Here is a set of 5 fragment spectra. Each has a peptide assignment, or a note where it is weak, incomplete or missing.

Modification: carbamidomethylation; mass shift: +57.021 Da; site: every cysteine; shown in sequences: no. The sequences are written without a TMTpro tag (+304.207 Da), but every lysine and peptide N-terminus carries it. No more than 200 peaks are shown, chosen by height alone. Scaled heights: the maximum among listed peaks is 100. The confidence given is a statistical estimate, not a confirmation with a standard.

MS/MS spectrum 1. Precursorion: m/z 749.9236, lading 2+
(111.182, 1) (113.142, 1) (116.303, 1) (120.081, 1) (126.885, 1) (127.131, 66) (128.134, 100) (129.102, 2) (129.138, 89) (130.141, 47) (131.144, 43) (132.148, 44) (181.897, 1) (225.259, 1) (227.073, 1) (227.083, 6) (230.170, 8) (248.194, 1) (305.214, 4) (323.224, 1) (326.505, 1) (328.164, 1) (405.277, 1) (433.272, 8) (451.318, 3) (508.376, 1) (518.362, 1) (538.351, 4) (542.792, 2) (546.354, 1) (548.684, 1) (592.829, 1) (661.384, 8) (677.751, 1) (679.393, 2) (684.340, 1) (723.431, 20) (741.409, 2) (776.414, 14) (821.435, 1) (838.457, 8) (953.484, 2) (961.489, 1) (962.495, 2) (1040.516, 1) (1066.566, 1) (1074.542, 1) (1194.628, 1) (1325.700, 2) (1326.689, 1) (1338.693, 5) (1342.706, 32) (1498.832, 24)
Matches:
#1 QLDN(+0.98)GQSK: very strong, 99%
PTMs: deamidation on N4
Precursor error: +2.8 ppm
Annotated peaks: 127.131 reporter ion; 128.134 reporter ion; 129.138 reporter ion; 130.141 reporter ion; 131.144 reporter ion; 132.148 reporter ion; 305.214 intact tag; 405.277 a1; 433.272 b1; 451.318 y1; 518.362 a2; 538.351 y2; 546.354 b2; 661.384 b3; 723.431 y4; 741.409 precursor-NH3++; 776.414 b4; 821.435 y5-NH3; 838.457 y5; 953.484 y6; 961.489 b6; 1066.566 y7; 1498.832 precursor

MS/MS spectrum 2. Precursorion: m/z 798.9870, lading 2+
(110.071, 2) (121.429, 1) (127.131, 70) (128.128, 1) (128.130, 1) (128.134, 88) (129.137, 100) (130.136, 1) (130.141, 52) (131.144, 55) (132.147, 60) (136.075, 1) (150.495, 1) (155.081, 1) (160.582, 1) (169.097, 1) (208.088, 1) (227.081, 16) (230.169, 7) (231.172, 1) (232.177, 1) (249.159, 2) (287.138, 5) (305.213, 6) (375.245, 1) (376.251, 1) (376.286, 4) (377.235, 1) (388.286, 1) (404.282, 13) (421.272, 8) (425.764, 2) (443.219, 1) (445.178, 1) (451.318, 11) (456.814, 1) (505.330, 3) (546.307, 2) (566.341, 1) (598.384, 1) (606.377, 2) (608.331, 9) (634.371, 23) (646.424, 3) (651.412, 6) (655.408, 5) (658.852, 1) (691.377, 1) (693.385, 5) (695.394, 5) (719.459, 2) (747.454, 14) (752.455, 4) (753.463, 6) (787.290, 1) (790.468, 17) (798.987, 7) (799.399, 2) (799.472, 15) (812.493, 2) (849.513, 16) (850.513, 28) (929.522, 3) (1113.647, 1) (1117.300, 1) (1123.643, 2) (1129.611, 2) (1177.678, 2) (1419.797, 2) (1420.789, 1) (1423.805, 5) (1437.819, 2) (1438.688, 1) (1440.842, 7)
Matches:
#1 VTELPPGFK via the M+1 peak: very strong, 99%
PTMs: only the fixed ones
Annotated peaks: 127.131 reporter ion; 128.128 reporter ion; 128.130 reporter ion; 128.134 reporter ion; 129.137 reporter ion; 130.136 reporter ion; 130.141 reporter ion; 131.144 reporter ion; 132.147 reporter ion; 305.213 intact tag; 376.286 a1; 404.282 b1; 451.318 y1; 505.330 b2; 598.384 y2; 606.377 a3; 634.371 b3; 655.408 y3; 719.459 a4; 747.454 b4; 752.455 y4; 753.463 y4 13C; 849.513 y5; 850.513 y5 13C

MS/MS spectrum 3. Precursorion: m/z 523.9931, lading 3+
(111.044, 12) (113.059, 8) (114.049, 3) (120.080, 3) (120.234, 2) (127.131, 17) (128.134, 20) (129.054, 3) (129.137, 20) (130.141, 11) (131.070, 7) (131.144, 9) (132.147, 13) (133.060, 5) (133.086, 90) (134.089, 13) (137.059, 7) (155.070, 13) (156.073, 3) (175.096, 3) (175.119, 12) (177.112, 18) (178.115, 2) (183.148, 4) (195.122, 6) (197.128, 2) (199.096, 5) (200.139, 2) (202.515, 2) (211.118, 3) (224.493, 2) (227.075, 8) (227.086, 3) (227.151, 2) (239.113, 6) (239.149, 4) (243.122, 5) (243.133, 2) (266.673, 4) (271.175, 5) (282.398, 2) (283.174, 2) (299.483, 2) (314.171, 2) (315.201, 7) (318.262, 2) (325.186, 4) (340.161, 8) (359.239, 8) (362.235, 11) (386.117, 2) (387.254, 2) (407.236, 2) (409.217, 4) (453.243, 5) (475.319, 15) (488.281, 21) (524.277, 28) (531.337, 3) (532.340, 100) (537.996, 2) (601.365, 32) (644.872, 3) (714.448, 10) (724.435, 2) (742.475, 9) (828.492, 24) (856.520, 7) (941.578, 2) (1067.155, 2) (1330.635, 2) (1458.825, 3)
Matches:
#1 GIGPLNLLEAIR: very strong, 99%
PTMs: only the fixed ones
Precursor error: +0.0 ppm
Peptide ends: one end was not made by the enzyme
Annotated peaks: 127.131 reporter ion; 128.134 reporter ion; 129.137 reporter ion; 130.141 reporter ion; 131.144 reporter ion; 132.147 reporter ion; 175.119 y1; 243.133 int(LE); 271.175 y2-NH3; 314.171 int(LEA); 325.186 int(PLN); 359.239 y3; 362.235 b1; 475.319 b2; 488.281 y4; 532.340 b3; 601.365 y5; 714.448 y6; 742.475 b5; 828.492 y7; 856.520 b6; 941.578 y8

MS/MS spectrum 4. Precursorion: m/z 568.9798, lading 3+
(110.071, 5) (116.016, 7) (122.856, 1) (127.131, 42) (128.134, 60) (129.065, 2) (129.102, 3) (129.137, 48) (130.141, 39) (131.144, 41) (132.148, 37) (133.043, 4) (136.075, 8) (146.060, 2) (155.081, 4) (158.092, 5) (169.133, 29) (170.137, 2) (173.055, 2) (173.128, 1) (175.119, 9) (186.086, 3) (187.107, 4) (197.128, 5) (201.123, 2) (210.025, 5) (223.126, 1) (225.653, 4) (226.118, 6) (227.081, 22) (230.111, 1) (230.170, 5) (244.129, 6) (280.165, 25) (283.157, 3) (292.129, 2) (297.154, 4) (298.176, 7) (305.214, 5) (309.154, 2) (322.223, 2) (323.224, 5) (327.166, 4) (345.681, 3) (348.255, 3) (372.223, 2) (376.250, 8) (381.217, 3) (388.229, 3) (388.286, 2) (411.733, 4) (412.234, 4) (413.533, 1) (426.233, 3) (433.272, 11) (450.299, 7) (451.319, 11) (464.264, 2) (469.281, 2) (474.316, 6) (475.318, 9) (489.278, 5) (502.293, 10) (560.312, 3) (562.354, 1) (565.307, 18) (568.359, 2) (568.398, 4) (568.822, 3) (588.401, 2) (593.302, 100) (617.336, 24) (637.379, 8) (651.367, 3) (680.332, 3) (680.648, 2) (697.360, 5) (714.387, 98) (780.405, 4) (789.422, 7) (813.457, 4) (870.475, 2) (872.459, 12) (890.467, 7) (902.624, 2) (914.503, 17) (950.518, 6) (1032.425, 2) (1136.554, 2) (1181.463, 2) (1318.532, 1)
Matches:
#1 AGCPVTVPGATVNR via the M+2 peak: very strong, 99%
PTMs: only the fixed ones
Annotated peaks: 127.131 reporter ion; 128.134 reporter ion; 129.065 int(GA); 129.137 reporter ion; 130.141 reporter ion; 131.144 reporter ion; 132.148 reporter ion; 133.043 imm(C(cam)); 155.081 int(PG); 158.092 y1-NH3; 169.133 int(PV-CO); 170.137 int(PV-CO) 13C; 173.128 int(VT-CO); 175.119 y1; 197.128 int(PV); 201.123 int(VT); 226.118 int(PGA); 230.111 int(GAT); 280.165 int(PVT-H2O); 298.176 int(PVT); 305.214 intact tag; 327.166 int(PGAT); 348.255 a1; 376.250 b1; 388.229 y3; 426.233 int(PGATV); 433.272 b2; 489.278 y4; 560.312 y5; 565.307 a3; 593.302 b3; 617.336 y6; 697.360 y7-NH3; 714.387 y7; 789.422 b5; 813.457 y8; 872.459 b6-H2O; 890.467 b6; 914.503 y9

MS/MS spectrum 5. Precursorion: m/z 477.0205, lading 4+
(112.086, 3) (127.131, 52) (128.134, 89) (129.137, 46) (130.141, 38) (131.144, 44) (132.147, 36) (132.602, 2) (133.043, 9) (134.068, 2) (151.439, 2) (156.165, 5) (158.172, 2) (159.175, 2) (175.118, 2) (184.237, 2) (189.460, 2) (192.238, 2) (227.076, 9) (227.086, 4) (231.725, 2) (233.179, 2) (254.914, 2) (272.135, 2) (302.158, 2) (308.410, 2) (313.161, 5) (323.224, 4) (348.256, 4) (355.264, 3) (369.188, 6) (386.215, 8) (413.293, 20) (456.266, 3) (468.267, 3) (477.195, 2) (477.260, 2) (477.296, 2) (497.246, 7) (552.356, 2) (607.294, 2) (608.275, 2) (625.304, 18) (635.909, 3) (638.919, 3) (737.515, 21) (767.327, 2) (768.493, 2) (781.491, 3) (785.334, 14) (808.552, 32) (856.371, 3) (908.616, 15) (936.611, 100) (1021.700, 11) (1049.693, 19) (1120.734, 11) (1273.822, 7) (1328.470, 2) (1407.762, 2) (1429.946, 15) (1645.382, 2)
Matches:
#1 KAQIACQQ(-17.03)PNR: weak, 45%
#2 KAQIACQ(-17.03)QPNR: very weak, 25%
#3 KAQIACQQPN(-17.03)R: very weak, 5%
#4 anything else: very weak, 25%
Annotated peaks (best match): 112.086 imm(R-NH3); 127.131 reporter ion; 128.134 reporter ion; 129.137 reporter ion; 130.141 reporter ion; 131.144 reporter ion; 132.147 reporter ion; 133.043 imm(C(cam)); 175.118 y1; 272.135 y2-NH3; 369.188 y3-NH3; 386.215 y3; 497.246 y4; 552.356 b5-NH3++; 608.275 y5-NH3; 625.304 y5; 737.515 b1; 785.334 y6; 808.552 b2; 856.371 y7; 908.616 a3; 936.611 b3; 1021.700 a4; 1049.693 b4; 1120.734 b5

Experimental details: Protein digestion was performed with trypsin. The data come from Orbitrap Exploris 480. The software merged each recognised isotope cluster into one peak at charge 1.